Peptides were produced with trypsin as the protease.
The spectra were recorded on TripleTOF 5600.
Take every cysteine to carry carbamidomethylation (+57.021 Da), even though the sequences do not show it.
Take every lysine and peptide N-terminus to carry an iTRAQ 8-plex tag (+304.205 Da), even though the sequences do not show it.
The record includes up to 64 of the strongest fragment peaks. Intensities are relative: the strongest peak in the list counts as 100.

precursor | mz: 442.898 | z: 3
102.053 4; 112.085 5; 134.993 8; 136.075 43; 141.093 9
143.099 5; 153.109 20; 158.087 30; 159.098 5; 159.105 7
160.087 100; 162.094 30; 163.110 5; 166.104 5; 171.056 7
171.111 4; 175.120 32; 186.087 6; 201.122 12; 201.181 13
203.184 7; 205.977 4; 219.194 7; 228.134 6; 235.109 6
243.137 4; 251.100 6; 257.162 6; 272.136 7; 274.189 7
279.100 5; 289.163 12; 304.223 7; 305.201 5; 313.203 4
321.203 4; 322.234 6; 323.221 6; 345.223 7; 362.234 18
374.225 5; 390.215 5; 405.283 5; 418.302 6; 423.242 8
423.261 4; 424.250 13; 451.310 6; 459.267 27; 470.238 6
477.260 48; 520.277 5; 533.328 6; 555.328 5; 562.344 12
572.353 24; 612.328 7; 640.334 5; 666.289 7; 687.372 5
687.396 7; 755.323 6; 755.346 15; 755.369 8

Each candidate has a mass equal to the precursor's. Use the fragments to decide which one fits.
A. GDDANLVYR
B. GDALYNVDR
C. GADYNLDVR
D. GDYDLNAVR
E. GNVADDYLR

D; GDYDLNAVR.

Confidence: very high
Ion assignments: 136.08: Y immonium | 175.12: y1 | 257.16: y2-NH3 | 274.19: y2 | 345.22: y3 | 362.23: b1 | 459.27: y4 | 477.26: b2 | 555.33: y5-NH3 | 572.35: y5 | 612.33: a3 | 640.33: b3 | 687.37: y6 | 755.35: b4